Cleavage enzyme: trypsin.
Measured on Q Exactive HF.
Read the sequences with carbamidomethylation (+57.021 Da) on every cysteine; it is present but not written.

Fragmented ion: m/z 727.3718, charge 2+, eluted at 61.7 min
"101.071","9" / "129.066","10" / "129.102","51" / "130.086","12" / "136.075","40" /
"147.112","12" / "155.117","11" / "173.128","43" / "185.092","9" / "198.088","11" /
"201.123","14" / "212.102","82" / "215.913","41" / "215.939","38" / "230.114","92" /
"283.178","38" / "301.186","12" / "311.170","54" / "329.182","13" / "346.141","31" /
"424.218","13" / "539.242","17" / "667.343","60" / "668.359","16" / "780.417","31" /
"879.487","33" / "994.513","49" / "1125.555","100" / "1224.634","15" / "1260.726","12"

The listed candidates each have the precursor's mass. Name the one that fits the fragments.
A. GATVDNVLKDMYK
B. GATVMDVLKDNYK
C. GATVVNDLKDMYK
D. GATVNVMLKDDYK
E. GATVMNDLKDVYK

Option B.

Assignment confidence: almost certain, 99%
Peak identities:
m/z 147.112: y1
m/z 424.218: y3
m/z 539.242: y4
m/z 667.343: y5
m/z 780.417: y6
m/z 879.487: y7
m/z 994.513: y8
m/z 1125.555: y9
m/z 1224.634: y10
m/z 129.066: b2
m/z 230.114: b3
m/z 329.182: b4
m/z 129.102: y1-H2O
m/z 130.086: y1-NH3
m/z 212.102: b3-H2O
m/z 311.170: b4-H2O
m/z 101.071: a2
m/z 301.186: a4
m/z 173.128: int(TV-CO)
m/z 201.123: int(TV)
m/z 346.141: int(VMD)
m/z 136.075: imm. Y